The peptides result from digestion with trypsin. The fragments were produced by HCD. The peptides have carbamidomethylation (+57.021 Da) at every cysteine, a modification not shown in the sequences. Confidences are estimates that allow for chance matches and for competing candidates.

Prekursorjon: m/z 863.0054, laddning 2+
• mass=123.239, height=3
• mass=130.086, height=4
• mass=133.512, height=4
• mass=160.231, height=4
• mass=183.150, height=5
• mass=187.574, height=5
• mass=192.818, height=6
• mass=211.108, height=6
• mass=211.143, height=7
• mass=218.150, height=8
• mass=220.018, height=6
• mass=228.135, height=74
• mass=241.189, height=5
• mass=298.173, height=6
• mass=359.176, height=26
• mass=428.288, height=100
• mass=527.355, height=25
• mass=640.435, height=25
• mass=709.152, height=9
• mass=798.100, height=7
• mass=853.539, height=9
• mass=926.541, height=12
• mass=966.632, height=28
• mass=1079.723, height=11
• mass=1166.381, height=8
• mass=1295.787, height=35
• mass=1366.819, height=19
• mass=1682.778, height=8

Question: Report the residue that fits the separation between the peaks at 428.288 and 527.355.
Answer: The difference is 99.067, which corresponds to valine (V), residue mass 99.068.

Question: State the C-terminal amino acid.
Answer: It is lysine (K).

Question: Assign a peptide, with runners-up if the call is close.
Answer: LNMAN(deam)TLINVIVPLAK (99%)

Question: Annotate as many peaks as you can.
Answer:
428.29,y4
228.14,b2
1295.79,y12
966.63,y9
359.18,b3
640.44,y6
527.36,y5
1366.82,y13
1079.72,y10
853.54,y8
218.15,y2
211.14,int PL
211.11,b2-NH3
183.15,int PL-CO
130.09,y1-NH3